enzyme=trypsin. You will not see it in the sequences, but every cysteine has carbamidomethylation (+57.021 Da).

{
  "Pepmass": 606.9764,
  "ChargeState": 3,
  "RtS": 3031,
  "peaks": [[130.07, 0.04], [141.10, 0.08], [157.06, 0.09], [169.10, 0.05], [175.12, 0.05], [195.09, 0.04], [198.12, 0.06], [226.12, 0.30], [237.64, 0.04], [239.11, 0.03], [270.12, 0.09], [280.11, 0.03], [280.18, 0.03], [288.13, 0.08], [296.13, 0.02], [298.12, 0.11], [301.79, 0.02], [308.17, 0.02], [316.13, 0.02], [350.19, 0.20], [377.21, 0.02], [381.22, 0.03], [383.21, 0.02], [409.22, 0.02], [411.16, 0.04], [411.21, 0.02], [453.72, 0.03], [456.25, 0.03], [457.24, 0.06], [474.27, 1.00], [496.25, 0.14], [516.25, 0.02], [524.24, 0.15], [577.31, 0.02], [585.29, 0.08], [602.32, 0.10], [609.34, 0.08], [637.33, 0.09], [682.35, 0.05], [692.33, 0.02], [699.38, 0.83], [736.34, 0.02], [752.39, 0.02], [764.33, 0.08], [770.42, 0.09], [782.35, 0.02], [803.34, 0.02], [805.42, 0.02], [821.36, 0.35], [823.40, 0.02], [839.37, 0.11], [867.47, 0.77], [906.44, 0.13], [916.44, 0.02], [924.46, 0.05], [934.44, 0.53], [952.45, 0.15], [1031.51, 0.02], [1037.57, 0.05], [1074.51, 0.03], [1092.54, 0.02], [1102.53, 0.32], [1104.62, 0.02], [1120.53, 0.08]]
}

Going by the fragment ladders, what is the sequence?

Taking the precursor at m/z 606.9764 with its charge of 3+, we get a neutral mass of 1817.907 Da.

From the C-terminus, the y series, with water plus one proton (19.018) as its origin:
y1 175.12: +156.10 = R
y3 377.21: +202.09 = a mass that would fit A + M, or T + T
y4 474.27: +97.06 = P
y5 602.32: +128.05 = Q
y6 699.38: +97.06 = P
y7 770.42: +71.04 = A
y8 867.47: +97.05 = P
y10 1037.57: +170.10 = a mass that would fit A + V, or G + L/I
Step from the final y ion to the whole peptide (MH+): 781.34 = residues not identified by this step

Start at 1.007 (a proton) and follow the b series from the N-terminus:
b2 316.13: +315.12 = a mass that would fit E + W
b? 782.35: +466.22 = residues not identified by this step
b? 839.37: +57.02 = G
b? 952.45: +113.08 = L/I
b? 1120.53: +168.08 = a mass that would fit A + P

Putting the steps together: <gap 315.12><gap 466.22>GLPAPQP<gap 202.09>R. This is not a full sequence. L is written for L/I.

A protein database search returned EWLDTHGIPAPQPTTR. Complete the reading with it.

The gap of 315.12 is EW, calculated 315.122.
The gap of 466.22 is LDTH, calculated 466.218.
The gap of 202.09 is TT, calculated 202.095.
Its calculated mass is 1817.906 Da, and the precursor gives 1817.907.

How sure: firm
Annotation: 175.12 (y1); 377.21 (y3); 474.27 (y4); 237.64 (y4^2); 602.32 (y5); 699.38 (y6); 350.19 (y6^2); 770.42 (y7); 867.47 (y8); 1037.57 (y10); 752.39 (y14^2); 316.13 (b2); 782.35 (b6); 839.37 (b7); 952.45 (b8); 1120.53 (b10); 456.25 (y4-H2O); 457.24 (y4-NH3); 585.29 (y5-NH3); 682.35 (y6-NH3); 298.12 (b2-H2O); 411.21 (b3-H2O); 764.33 (b6-H2O); 821.36 (b7-H2O); 934.44 (b8-H2O); 1031.51 (b9-H2O); 516.25 (b9-H2O^2); 1102.53 (b10-H2O); 288.13 (a2); 924.46 (a8); 141.10 (internal PA-CO); 169.10 (internal PA); 195.09 (internal HG); 198.12 (internal PQ-CO); 226.12 (internal PQ); 239.11 (internal TH); 296.13 (internal THG); 308.17 (internal HGI); 409.22 (internal THGI)